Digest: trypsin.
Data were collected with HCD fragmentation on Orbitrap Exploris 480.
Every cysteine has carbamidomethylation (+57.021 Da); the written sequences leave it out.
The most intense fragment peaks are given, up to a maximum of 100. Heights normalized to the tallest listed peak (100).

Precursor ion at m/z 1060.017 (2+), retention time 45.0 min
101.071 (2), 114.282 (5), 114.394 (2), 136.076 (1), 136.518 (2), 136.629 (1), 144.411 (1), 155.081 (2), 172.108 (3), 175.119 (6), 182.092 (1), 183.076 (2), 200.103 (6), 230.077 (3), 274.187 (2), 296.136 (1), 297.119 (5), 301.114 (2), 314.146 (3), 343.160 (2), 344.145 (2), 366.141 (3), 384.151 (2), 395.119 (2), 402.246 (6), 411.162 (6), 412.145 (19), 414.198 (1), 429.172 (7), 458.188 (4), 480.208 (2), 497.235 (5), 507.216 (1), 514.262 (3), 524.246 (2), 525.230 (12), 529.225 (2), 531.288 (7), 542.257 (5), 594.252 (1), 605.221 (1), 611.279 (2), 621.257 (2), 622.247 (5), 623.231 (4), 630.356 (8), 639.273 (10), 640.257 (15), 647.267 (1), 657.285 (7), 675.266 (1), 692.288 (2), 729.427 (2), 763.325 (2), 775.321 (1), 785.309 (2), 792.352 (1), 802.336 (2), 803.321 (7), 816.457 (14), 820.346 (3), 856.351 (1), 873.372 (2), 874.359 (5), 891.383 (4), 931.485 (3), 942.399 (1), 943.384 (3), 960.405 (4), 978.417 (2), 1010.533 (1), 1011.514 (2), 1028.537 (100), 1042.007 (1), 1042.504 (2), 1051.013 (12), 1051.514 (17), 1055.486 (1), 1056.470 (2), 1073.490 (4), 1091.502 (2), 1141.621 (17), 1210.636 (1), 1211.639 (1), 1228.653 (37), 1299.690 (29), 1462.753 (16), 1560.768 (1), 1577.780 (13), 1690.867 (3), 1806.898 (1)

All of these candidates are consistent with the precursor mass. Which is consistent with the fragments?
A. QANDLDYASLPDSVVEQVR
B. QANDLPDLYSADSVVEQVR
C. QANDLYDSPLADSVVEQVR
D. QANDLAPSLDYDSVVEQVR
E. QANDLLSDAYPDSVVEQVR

A fits best. b and y ions with a match: 24 for A, 14 for B, 16 for C, 14 for D and 16 for E.

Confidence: firm
Marked peaks:
101.071: a1
136.076: Y immonium
172.108: a2
175.119: y1
182.092: b2-H2O
183.076: b2-NH3
200.103: b2
230.077: int. ND
274.187: y2
296.136: b3-H2O
297.119: b3-NH3
301.114: int. AND
314.146: b3
343.160: int. NDL
344.145: int. DLD
402.246: y3
411.162: b4-H2O
412.145: b4-NH3
414.198: int. ANDL
429.172: b4
458.188: int. NDLD
514.262: y4-NH3
524.246: b5-H2O
525.230: b5-NH3
531.288: y4
542.257: b5
630.356: y5
639.273: b6-H2O
640.257: b6-NH3
657.285: b6
729.427: y6
792.352: a7
802.336: b7-H2O
803.321: b7-NH3
816.457: y7
820.346: b7
873.372: b8-H2O
874.359: b8-NH3
891.383: b8
931.485: y8
960.405: b9-H2O
978.417: b9
1010.533: y9-H2O
1011.514: y9-NH3
1028.537: y9
1051.013: parent-H2O 2+
1051.514: parent-NH3 2+
1073.490: b10-H2O
1091.502: b10
1141.621: y10
1210.636: y11-H2O
1211.639: y11-H2O 13C
1228.653: y11
1299.690: y12
1462.753: y13
1560.768: y14-NH3
1577.780: y14
1690.867: y15